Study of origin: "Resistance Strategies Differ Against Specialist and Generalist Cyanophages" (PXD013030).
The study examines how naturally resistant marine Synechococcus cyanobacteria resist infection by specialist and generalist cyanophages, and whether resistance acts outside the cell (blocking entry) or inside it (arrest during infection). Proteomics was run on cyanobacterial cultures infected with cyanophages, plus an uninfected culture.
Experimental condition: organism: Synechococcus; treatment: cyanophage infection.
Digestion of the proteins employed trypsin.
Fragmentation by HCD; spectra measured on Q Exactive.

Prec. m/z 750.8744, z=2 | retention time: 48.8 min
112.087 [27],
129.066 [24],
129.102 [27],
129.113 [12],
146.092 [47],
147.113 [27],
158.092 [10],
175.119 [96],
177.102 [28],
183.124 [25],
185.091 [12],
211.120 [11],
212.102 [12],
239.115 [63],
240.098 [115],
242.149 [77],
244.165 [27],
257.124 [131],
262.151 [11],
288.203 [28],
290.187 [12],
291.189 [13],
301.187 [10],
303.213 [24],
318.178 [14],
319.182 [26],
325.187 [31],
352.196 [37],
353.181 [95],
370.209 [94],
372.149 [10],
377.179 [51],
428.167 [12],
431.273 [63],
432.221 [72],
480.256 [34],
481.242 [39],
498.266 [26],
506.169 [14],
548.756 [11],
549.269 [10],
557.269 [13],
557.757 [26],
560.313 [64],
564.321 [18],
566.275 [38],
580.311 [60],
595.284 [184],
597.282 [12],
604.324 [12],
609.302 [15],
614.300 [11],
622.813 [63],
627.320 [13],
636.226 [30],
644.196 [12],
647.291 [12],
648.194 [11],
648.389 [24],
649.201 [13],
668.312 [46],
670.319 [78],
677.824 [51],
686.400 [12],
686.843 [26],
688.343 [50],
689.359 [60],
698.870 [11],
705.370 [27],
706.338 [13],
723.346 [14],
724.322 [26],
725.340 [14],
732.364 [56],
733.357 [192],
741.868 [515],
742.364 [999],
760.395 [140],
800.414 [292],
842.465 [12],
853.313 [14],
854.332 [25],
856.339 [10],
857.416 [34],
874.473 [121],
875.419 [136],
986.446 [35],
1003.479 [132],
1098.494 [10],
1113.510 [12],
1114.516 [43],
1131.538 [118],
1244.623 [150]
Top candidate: QQLQQDAEEQRK
How sure: 0.99
Molecular formula: C60H101N21O24; Calculated mass: 1499.7328 Da; Precursor mass error: +0.9 ppm; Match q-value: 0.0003; Residues the ladder does not order: none
Ions assigned:
m/z 112.087: imm R-NH3
m/z 129.102: y1-H2O+
m/z 129.113: imm R
m/z 147.113: y1+
m/z 239.115: b2-H2O+
m/z 240.098: b2-NH3+
m/z 242.149: internal QL
m/z 257.124: b2+
m/z 303.213: y2+
m/z 352.196: b3-H2O+
m/z 353.181: b3-NH3+
m/z 370.209: b3+
m/z 372.149: internal QQD
m/z 431.273: y3+
m/z 480.256: b4-H2O+
m/z 481.242: b4-NH3+
m/z 498.266: b4+
m/z 557.269: y9-H2O++
m/z 557.757: y9-NH3++
m/z 560.313: y4+
m/z 566.275: y9++
m/z 609.302: b5-NH3+
m/z 614.300: y10-NH3++
m/z 622.813: y10++
m/z 677.824: b11++
m/z 686.843: y11++
m/z 689.359: y5+
m/z 723.346: b6-H2O+
m/z 724.322: b6-NH3+
m/z 741.868: precursor-H2O++
m/z 742.364: precursor-NH3++
m/z 760.395: y6+
m/z 857.416: y7-H2O+
m/z 875.419: y7+
m/z 986.446: y8-NH3+
m/z 1003.479: y8+
m/z 1114.516: y9-NH3+
m/z 1131.538: y9+
m/z 1244.623: y10+